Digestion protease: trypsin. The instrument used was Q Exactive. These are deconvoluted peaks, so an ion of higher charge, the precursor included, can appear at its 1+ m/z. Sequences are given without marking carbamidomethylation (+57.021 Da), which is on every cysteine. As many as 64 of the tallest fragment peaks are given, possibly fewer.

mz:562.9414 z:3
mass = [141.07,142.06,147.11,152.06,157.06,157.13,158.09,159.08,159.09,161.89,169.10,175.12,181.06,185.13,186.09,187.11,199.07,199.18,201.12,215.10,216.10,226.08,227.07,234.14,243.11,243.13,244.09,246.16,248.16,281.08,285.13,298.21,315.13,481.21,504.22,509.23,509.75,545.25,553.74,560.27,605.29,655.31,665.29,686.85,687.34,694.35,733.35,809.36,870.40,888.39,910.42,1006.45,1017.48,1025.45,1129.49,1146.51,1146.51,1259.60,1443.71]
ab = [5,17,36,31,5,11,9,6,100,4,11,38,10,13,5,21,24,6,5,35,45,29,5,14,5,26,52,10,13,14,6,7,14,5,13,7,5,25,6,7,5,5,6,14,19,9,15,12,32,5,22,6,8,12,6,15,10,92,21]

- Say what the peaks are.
  147.11,y1+
216.10,a2+
226.08,b2-H2O+
227.07,b2-NH3+
234.14,y2+
244.09,b2+
298.21,internal-AIL
315.13,b3+
605.29,y5+
686.85,y11++
733.35,y6+
870.40,y7+
1017.48,y8+
1129.49,y9-NH3+
1146.51,y9+
1259.60,y10+
1443.71,y12+

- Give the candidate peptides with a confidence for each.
  NEAILEFHQNEQSK [almost certain]

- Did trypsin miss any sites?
  The peptide contains none.

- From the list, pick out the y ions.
  y1, y2, y5, y6, y7, y8, y9, y10, y11 and y12.